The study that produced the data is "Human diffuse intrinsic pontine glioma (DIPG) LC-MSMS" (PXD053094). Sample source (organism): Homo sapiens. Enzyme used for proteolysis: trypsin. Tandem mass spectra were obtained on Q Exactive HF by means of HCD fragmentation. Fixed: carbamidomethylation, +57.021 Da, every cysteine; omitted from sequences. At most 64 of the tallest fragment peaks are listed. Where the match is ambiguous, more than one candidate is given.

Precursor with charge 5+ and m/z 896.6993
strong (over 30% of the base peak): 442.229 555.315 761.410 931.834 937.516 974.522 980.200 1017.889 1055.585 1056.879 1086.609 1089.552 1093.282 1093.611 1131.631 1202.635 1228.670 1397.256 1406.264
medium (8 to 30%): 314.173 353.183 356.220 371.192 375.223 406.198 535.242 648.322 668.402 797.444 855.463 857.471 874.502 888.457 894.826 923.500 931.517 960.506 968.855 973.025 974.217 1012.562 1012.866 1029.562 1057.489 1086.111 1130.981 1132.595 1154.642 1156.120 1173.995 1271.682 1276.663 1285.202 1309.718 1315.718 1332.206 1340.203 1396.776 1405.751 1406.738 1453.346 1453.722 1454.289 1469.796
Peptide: ALEQILEYELLLIQQLNFHLIVHNPYRPFEGFLIDLK, 0.99
PTMs: none; Elemental formula: C214H328N50O55; Precursor mass error: +4.3 ppm; Explained intensity: 62%; Cleavages seen: 20 of 36; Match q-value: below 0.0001; Source protein: Cyclin-H (CCNH, P51946); Protein's organism: Homo sapiens; Precursor neutral mass: 4478.460 Da
Fragment assignments:
mz,ion
375.223,y3
923.500,y15^2
973.025,y16^2
1029.562,y17^2
1086.111,y18^2
1154.642,y19^2
1285.202,y21^2
894.826,y22^3
1405.751,y23^2
937.516,y23^3
1469.796,y24^2
980.200,y24^3
1017.889,y25^3
1055.585,y26^3
1093.282,y27^3
1130.981,y28^3
1173.995,y29^3
314.173,b3
442.229,b4
555.315,b5
668.402,b6
797.444,b7
960.506,b8
1089.552,b9
1202.635,b10
1315.718,b11
1276.663,y21-NH3^2
1396.776,y23-H2O^2
1397.256,y23-NH3^2
353.183,LEQ-H2O internal
356.220,ILE internal
371.192,LEQ internal
406.198,LEY internal
535.242,LEYE internal
1086.609,y18^2 13C
1093.611,y27^3 13C
1406.264,y23^2 13C